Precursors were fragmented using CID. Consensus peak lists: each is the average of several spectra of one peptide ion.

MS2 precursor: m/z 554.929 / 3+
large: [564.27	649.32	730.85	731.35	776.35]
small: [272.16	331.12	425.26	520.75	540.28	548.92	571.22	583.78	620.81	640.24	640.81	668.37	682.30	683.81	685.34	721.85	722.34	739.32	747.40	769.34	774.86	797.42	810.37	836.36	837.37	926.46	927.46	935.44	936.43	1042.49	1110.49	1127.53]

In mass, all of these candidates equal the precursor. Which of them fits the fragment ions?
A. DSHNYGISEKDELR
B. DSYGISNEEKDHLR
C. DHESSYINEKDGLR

Answer B: DSYGISNEEKDHLR. Matching b and y ions: 1 for A, 11 for B and 0 for C.

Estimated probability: 0.99
Fragment assignments: 649.32: y11²⁺, 564.27: y9²⁺, 731.35: y12²⁺ isotope, 730.85: y12²⁺, 1127.53: y9, 620.81: y10²⁺, 540.28: y4, 797.42: y6, 425.26: y3, 520.75: y8²⁺, 721.85: y12-H2O²⁺, 722.34: y12-NH3²⁺, 548.92: p-H2O³⁺, 640.81: y11-NH3²⁺, 668.37: y5, 1110.49: y9-NH3, 331.12: int(SNE), 927.46: y7 isotope, 926.46: y7